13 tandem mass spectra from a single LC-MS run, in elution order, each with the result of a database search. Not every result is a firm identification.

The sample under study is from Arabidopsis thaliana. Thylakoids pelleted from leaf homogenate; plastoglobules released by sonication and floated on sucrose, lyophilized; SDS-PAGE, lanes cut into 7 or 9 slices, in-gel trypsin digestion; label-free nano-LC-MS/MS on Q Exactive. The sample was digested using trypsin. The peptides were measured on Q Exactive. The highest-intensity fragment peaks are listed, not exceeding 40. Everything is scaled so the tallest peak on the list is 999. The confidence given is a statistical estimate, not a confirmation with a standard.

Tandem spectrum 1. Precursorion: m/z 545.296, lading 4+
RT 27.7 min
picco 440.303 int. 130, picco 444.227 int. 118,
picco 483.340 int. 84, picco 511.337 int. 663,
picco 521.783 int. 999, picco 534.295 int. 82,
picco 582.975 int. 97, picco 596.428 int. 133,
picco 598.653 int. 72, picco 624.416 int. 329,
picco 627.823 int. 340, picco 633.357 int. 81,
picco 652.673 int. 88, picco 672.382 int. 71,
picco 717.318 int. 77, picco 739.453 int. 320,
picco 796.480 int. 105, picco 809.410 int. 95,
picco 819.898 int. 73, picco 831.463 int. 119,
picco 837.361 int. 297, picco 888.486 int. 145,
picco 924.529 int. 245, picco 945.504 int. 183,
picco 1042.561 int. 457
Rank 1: RLVAAIDGQPDPGGPTVK[+57.0215]DSK 60%; or RLVAAIDGQPDPGGPTVKDSK[+57.0215] 5%
Localization is not certain.
Annotated peaks, taking the likeliest candidate: {"b4": 440.303, "a5": 483.340, "b5": 511.337, "y10²⁺": 521.783, "y4": 534.295, "a6": 596.428, "b6": 624.416, "y12²⁺": 627.823, "y5": 633.357, "b7": 739.453, "b8": 796.480, "y7": 831.463, "y8": 888.486, "b9": 924.529, "y9": 945.504, "y10": 1042.561}

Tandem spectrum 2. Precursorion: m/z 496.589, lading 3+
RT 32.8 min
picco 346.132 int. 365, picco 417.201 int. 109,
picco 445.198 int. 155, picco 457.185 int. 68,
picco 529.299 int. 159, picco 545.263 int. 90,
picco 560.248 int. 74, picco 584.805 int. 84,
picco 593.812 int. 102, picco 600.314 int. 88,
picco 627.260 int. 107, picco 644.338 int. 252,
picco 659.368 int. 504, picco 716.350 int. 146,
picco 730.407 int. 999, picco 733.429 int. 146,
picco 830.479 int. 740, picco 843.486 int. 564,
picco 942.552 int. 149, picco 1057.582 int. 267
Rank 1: AETEDVIAGW[+15.9949]RPK 55%; or AETEDVIAGWRP[+15.9949]K 15%
Localization is not certain.
Annotated peaks, taking the likeliest candidate: {"y9²⁺": 529.299, "y10-H2O²⁺": 584.805, "y10²⁺": 593.812, "b6-H2O": 627.260, "y11²⁺": 644.338, "y5": 659.368, "y6": 730.407, "y7": 843.486, "y8": 942.552, "y9": 1057.582}

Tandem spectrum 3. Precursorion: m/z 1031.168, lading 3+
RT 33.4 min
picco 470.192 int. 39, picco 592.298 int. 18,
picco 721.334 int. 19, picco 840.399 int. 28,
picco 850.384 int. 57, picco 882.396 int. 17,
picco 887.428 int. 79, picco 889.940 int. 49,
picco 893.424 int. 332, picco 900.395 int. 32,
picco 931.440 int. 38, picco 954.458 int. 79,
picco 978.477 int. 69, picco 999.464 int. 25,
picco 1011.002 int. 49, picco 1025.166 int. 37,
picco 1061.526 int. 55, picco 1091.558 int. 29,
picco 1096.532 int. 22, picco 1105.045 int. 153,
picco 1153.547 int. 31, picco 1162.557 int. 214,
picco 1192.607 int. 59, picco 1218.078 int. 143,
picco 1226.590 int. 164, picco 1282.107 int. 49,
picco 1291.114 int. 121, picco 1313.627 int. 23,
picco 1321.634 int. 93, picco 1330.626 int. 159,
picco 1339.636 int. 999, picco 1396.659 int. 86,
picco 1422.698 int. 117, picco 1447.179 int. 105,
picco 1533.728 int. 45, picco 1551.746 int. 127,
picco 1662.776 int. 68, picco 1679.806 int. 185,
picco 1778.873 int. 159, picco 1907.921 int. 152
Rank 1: VVTNPEQDSTLEVQETETLKEEQSTEK 99%
Bonds covered: 20 of 26
Specificity: one end was not made by the enzyme
Annotated peaks: {"int(PEQD)": 470.192, "y5": 592.298, "y6": 721.334, "y14²⁺": 840.399, "y7": 850.384, "y15²⁺": 889.940, "y24³⁺": 931.440, "y16²⁺": 954.458, "y8": 978.477, "y17²⁺": 1011.002, "p-H2O³⁺": 1025.166, "y18²⁺": 1061.526, "y9": 1091.558, "y19-NH3²⁺": 1096.532, "y19²⁺": 1105.045, "y20-H2O²⁺": 1153.547, "y20²⁺": 1162.557, "y10": 1192.607, "y21-NH3²⁺": 1218.078, "y21²⁺": 1226.590, "y22-H2O²⁺": 1282.107, "y22²⁺": 1291.114, "b12": 1313.627, "y23-H2O²⁺": 1330.626, "y23²⁺": 1339.636, "y24²⁺": 1396.659, "y12": 1422.698, "y25²⁺": 1447.179, "y13-H2O": 1533.728, "y13": 1551.746, "y14-NH3": 1662.776, "y14": 1679.806, "y15": 1778.873, "y16": 1907.921}

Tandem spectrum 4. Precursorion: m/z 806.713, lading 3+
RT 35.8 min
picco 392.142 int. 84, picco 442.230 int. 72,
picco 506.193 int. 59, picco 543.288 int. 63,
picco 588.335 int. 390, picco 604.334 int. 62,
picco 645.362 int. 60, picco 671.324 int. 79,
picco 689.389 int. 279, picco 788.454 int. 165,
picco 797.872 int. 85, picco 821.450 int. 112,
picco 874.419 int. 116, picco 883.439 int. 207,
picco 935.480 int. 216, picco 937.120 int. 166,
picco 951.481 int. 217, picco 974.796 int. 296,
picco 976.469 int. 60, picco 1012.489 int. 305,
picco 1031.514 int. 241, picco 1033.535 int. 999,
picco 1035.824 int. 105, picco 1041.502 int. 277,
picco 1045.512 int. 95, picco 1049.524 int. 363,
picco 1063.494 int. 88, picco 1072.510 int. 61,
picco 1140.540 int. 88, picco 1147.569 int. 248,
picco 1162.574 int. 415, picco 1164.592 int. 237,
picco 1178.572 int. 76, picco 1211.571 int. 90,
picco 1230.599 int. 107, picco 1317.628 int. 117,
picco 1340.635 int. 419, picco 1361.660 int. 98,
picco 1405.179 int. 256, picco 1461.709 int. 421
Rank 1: FEDNFDATSNLNVM[+31.9898]VTPTDKK 40%
Annotated peaks: {"b3": 392.142, "int(PTDK)": 442.230, "b4": 506.193, "y5": 588.335, "y6": 689.389, "y7": 788.454, "y16-H2O²⁺": 874.419, "y16²⁺": 883.439, "y8": 951.481, "y9-NH3": 1033.535, "y10-NH3": 1147.569, "y10": 1164.592, "y13-NH3": 1461.709}

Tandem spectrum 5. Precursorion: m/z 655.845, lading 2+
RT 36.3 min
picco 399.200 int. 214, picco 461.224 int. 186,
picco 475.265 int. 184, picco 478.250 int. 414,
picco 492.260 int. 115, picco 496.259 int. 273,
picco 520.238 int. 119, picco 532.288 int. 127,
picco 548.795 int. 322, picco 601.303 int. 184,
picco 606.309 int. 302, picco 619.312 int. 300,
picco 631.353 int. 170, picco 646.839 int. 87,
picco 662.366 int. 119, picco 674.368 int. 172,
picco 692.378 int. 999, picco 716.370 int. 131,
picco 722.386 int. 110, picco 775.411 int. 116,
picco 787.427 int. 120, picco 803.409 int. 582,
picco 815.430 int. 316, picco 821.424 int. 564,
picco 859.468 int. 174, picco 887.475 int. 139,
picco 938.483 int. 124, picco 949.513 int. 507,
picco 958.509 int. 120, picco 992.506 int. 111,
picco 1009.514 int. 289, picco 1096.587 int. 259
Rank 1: VDFKEPVW[+15.9949]FK 75%
Annotated peaks: {"y7²⁺": 475.265, "y3-H2O": 478.250, "y3": 496.259, "y8²⁺": 548.795, "b5-H2O": 601.303, "y9²⁺": 606.309, "b5": 619.312, "p-H2O²⁺": 646.839, "y5": 692.378, "b6": 716.370, "y6-H2O": 803.409, "b7": 815.430, "y6": 821.424, "y7": 949.513, "y8": 1096.587}

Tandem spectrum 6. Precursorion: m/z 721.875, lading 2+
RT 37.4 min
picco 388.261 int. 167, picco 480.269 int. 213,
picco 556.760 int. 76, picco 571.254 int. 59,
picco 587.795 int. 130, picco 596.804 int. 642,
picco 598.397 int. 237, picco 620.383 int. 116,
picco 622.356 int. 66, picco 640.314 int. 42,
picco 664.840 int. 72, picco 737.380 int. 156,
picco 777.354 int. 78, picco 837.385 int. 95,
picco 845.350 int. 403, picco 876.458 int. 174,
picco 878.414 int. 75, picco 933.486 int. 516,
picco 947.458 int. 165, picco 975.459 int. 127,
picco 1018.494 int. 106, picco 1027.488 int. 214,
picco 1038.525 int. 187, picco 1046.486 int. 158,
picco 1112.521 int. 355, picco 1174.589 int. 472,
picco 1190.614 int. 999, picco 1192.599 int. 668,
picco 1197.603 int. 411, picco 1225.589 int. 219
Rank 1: LHPGGPFDPLGLAK and an aluminium ion in place of three protons (+23.958 Da), position not fixed by the fragments 90%
Annotated peaks: {"y4": 388.261, "b11²⁺": 556.760, "y12-H2O²⁺": 587.795, "y12²⁺": 596.804, "y6": 598.397, "y7": 737.380, "b8": 845.350, "y10": 1038.525, "b11": 1112.521, "y12-H2O": 1174.589, "y12": 1192.599, "a12": 1197.603, "b12": 1225.589}

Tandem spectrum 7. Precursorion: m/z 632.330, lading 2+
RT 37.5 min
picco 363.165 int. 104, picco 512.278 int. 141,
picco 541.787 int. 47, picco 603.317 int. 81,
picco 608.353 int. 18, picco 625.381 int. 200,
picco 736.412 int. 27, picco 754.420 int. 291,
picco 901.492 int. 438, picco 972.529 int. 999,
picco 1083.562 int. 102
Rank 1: YQAFELIH[+15.9949]AR 35%
Annotated peaks: {"b3": 363.165, "y9-H2O²⁺": 541.787, "y5-NH3": 608.353, "y5": 625.381, "y6-H2O": 736.412, "y6": 754.420, "y7": 901.492, "y8": 972.529, "y9-NH3": 1083.562}

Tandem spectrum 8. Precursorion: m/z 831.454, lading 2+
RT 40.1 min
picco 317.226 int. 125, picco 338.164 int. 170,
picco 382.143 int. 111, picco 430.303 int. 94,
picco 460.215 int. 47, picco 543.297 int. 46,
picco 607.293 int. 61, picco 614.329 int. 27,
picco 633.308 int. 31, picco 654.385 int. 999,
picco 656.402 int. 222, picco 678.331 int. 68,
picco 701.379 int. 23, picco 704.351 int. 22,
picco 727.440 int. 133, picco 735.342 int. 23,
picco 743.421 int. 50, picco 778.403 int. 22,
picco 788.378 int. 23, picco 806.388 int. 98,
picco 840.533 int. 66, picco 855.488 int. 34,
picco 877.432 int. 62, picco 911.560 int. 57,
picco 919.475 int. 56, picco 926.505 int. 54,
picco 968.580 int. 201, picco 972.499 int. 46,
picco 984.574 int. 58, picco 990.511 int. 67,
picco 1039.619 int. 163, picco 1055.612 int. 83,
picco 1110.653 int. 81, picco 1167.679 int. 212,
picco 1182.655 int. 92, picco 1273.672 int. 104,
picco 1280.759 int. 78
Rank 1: unknown

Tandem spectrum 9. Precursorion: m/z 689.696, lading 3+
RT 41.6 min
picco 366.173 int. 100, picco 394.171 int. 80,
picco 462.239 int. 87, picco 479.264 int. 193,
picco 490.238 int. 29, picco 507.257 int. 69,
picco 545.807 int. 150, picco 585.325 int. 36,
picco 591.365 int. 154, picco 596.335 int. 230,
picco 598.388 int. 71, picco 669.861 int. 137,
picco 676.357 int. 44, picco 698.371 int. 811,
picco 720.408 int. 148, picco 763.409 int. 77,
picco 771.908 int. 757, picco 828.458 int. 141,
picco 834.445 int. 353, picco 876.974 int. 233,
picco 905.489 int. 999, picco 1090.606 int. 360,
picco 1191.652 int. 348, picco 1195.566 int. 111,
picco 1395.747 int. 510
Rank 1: EQGPLFGFTK[+57.0215]ANELFVGR 75%
Annotated peaks: {"b4-H2O": 394.171, "b5-H2O": 507.257, "y9²⁺": 545.807, "y5": 591.365, "y10²⁺": 596.335, "y11²⁺": 669.861, "y12²⁺": 698.371, "y6": 720.408, "y13-NH3²⁺": 763.409, "y13²⁺": 771.908, "y14²⁺": 828.458, "y7": 834.445, "y15²⁺": 876.974, "y8": 905.489, "y9": 1090.606, "y10": 1191.652, "y12": 1395.747}

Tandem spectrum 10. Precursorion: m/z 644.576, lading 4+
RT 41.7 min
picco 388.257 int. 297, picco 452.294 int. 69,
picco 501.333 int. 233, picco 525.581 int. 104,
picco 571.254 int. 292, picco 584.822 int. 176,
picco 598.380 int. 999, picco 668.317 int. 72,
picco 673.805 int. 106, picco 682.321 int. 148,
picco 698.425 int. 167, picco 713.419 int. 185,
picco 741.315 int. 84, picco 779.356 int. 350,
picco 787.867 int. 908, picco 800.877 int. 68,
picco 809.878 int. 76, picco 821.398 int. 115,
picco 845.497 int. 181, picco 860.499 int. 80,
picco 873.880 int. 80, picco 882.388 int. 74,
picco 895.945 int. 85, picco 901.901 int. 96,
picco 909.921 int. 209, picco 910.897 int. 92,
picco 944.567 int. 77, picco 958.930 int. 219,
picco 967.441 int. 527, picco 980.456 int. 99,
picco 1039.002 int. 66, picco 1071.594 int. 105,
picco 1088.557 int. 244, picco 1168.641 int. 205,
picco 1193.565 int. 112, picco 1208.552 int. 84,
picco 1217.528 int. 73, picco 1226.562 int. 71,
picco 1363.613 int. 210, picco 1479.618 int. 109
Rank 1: ITNGLDFEDKLHPGGPFDPLGLAK, carrying an aluminium ion in place of three protons (+23.958 Da) at an undetermined site 40%
Annotated peaks: {"y4": 388.257, "y5": 501.333, "int(PGGPFD)": 571.254, "y12²⁺": 584.822, "y7": 713.419, "b15-H2O²⁺": 800.877, "b15²⁺": 809.878, "y23³⁺": 821.398, "y8": 860.499, "b18-H2O²⁺": 980.456, "y19²⁺": 1039.002, "y11": 1071.594, "y12": 1168.641}

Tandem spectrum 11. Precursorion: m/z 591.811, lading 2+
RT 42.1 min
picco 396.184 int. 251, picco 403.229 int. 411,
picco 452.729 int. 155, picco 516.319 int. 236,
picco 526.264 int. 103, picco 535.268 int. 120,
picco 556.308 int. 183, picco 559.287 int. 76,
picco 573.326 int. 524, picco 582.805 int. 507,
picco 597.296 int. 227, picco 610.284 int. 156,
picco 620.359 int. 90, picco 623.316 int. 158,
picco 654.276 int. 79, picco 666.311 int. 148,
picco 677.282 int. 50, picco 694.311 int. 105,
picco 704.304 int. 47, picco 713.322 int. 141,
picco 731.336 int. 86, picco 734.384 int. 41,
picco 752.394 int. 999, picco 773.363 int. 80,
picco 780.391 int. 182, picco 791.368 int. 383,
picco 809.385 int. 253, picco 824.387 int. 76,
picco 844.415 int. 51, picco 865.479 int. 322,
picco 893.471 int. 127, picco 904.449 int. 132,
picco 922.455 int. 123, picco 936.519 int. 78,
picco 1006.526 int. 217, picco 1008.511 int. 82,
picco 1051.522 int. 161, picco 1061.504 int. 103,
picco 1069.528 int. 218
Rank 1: IFLPDGLLDR, carrying an aluminium ion in place of three protons (+23.958 Da) at an undetermined site 90%
Annotated peaks: {"y7-H2O²⁺": 396.184, "y3": 403.229, "y8-H2O²⁺": 452.729, "y4": 516.319, "y9-H2O²⁺": 526.264, "y9²⁺": 535.268, "y5-NH3": 556.308, "y5": 573.326, "p-H2O²⁺": 582.805, "b5": 610.284, "y6-H2O": 694.311, "a7": 752.394, "b7": 780.391, "y7-H2O": 791.368, "y7": 809.385, "a8": 865.479, "b8": 893.471, "y8-H2O": 904.449, "y8": 922.455, "b9": 1008.511, "y9-H2O": 1051.522, "y9": 1069.528}

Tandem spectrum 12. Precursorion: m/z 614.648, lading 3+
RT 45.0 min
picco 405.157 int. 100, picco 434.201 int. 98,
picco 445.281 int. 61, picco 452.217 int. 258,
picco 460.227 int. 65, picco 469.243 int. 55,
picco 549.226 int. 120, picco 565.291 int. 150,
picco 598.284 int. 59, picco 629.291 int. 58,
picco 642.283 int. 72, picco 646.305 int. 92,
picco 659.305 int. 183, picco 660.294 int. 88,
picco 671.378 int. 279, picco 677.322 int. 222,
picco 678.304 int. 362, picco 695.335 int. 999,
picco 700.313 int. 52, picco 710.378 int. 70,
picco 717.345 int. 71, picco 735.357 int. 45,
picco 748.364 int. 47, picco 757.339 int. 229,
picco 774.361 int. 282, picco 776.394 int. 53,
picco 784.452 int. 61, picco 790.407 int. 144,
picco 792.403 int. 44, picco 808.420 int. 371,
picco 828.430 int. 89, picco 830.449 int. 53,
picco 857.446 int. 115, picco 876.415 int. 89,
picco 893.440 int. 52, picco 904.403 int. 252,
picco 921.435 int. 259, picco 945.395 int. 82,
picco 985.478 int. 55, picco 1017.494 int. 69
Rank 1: WAM[+15.9949]LGAAGFIIPEALNK, carrying an aluminium ion in place of three protons (+23.958 Da) at an undetermined site 85%; or W[+15.9949]AMLGAAGFIIPEALNK and an aluminium ion in place of three protons (+23.958 Da), position not fixed by the fragments 5%
Localization is not certain.
Annotated peaks, taking the likeliest candidate: {"y4": 445.281, "int(PE[+23.9581]ALN)": 549.226, "y5": 598.284, "b6": 646.305, "y6-H2O": 677.322, "y6-NH3": 678.304, "y6": 695.335, "b7": 717.345, "b8": 774.361, "y7-H2O": 790.407, "y7": 808.420, "y16²⁺": 828.430, "a9": 893.440, "b9": 921.435}

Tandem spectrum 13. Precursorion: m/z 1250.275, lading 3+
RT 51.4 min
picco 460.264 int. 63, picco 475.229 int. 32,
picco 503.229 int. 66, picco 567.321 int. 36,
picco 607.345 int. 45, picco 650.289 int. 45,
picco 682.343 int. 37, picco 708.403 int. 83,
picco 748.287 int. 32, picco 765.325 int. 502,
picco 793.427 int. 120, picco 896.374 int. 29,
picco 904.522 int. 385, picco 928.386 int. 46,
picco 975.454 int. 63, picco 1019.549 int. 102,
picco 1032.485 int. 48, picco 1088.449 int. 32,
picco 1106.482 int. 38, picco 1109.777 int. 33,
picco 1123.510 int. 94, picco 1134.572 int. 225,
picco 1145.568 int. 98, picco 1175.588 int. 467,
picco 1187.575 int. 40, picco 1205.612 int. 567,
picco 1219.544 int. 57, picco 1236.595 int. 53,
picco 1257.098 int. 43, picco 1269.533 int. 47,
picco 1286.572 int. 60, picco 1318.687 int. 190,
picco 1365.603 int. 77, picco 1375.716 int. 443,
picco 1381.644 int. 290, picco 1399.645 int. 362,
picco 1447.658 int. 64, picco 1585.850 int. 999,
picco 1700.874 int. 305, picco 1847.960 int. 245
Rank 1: INGLDGVGEGND[-18.0106]LYPGGQYFDPLGLADDPVTFAELK 15%; or INGLD[-18.0106]GVGEGNDLYPGGQYFDPLGLADDPVTFAELK 15%
Localization is not certain.
Annotated peaks, taking the likeliest candidate: {"int(PGGQY)": 503.229, "y5": 607.345, "y6": 708.403, "y15²⁺": 793.427, "y8": 904.522, "y9": 1019.549, "b12-NH3": 1106.482, "b12": 1123.510, "y10": 1134.572, "y22²⁺": 1175.588, "y11-H2O": 1187.575, "y11": 1205.612, "b13-NH3": 1219.544, "b13": 1236.595, "y23²⁺": 1257.098, "y12": 1318.687, "y13": 1375.716, "b14-H2O": 1381.644, "b14": 1399.645, "y15": 1585.850, "y16": 1700.874, "y17": 1847.960}